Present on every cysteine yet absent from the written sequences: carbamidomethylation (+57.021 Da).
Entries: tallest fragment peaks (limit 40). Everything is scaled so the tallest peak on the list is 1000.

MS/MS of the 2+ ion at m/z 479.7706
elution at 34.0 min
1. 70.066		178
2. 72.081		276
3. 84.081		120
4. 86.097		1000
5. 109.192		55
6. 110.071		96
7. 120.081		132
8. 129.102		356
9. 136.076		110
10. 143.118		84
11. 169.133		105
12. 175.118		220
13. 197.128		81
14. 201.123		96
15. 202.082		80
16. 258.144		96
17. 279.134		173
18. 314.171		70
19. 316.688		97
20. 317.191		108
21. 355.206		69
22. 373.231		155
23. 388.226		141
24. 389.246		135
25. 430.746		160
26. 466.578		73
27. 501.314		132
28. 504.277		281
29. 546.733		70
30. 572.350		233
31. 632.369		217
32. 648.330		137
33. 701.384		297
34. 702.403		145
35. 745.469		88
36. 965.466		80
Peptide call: SGLEAIAAAR
Estimated confidence: firm
Modified residues: none | Bonds covered: 6 of 9 | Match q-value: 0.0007 | Protein match: Eukaryotic translation initiation factor 3 subunit F (ASPBRDRAFT_29199, A0A1L9URA3) | Residues: 193-202 | Taxon: Aspergillus brasiliensis | Measured neutral mass: 957.527 Da | Residues whose order the peaks leave open: S1-L3
What each peak is: 86.10 = imm. L/I; 701.38 = y7; 572.35 = y6; 175.12 = y1; 388.23 = y4; 501.31 = y5; 317.19 = y3; 258.14 = b3; 314.17 = internal LEA

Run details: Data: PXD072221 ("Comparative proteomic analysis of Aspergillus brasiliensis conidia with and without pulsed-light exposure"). The sample was prepared from Aspergillus brasiliensis CBS 101740. Recorded for this sample: strain: CBS 101740; material: conidia; treatment: pulsed light; dose: 1.24 J/cm2. The enzyme used for digestion was trypsin. Measurements were performed with Q Exactive HF as the instrument.